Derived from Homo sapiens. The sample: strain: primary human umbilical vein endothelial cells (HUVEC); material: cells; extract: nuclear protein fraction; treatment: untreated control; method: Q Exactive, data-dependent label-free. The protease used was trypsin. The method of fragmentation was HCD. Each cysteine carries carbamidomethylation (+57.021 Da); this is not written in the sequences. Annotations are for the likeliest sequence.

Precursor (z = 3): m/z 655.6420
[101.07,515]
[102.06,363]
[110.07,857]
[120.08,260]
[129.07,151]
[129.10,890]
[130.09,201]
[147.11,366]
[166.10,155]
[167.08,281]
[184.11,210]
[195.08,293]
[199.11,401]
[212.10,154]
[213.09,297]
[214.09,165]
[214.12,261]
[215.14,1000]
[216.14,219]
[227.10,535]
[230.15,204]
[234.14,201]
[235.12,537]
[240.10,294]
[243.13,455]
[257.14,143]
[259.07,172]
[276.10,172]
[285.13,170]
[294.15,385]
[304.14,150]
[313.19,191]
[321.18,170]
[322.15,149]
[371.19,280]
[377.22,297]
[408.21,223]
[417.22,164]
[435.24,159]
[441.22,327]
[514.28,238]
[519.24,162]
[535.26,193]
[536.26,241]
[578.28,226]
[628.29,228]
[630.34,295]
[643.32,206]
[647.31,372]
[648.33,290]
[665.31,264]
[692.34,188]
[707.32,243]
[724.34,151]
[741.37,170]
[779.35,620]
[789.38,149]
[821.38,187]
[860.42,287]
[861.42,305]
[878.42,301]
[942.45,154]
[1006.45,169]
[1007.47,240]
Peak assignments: 101.07 = Q immonium | 102.06 = E immonium | 110.07 = H immonium | 129.10 = y1-H2O+ | 130.09 = y1-NH3+ | 147.11 = y1+ | 214.12 = b2+ | 216.14 = y2-H2O+ | 234.14 = y2+ | 304.14 = int. PHS-H2O | 321.18 = y3+ | 322.15 = int. PHS | 408.21 = y4+ | 435.24 = int. PHSL | 519.24 = y5-NH3+ | 535.26 = b5+ | 536.26 = y5+ | 630.34 = b6-H2O+ | 647.31 = int. PHSLPD | 665.31 = y6+ | 779.35 = y7+ | 860.42 = b8+ | 861.42 = b8+ isotope | 878.42 = y8+ | 1007.47 = y9+
Leading candidate: VNPHSLPDPEVNEQSSSK with an M+1 precursor
Confidence: 90%
Molecular formula: C82H130N24O32; Explained intensity: 44%